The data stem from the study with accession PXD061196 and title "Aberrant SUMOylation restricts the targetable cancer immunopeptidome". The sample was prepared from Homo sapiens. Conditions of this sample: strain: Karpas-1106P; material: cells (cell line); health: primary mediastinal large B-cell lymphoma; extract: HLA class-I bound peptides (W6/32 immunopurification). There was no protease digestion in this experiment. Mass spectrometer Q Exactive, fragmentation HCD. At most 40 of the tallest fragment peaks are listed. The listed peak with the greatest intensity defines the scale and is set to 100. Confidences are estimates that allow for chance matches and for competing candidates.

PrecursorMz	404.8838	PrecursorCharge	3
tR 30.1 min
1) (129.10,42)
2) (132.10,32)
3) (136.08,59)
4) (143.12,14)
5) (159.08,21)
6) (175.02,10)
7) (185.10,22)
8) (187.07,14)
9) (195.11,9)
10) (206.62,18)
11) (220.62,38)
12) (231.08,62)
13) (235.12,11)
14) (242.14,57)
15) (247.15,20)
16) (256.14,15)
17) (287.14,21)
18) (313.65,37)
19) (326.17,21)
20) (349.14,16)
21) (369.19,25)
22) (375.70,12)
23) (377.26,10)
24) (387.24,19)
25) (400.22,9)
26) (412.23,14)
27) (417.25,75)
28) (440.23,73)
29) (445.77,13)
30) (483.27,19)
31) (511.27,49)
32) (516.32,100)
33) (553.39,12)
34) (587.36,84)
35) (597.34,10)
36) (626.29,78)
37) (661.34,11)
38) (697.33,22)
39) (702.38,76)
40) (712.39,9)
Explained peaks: y1 +L = 132.10 | y3 +RE = 417.25 | y4 +V = 516.32 | y5 +A = 587.36 | y6 +D = 702.38 | b3 +PRD = 369.19 | b3^2 = 185.10 | b4 +A = 440.23 | b4^2 = 220.62 | b5 +A = 511.27 | b5^2 = 256.14 | b6 +D = 626.29 | b6^2 = 313.65 | b7 +A = 697.33 | y3-17 = 400.22 | a4 = 412.23 | a5 = 483.27 | int. DA-28 = 159.08 | int. DA = 187.07
ID: PRDAADAVREL
Match probability: 99%
Mods: none; Theoretical neutral mass: 1211.6258 Da; Error: +3.1 ppm; Matched intensity: 64%; Bond coverage: 7 of 10; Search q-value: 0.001; From protein: Serine/arginine-rich splicing factor 3 (SRSF3, P84103); Order not shown by the fragments: P1-D3, R9-E10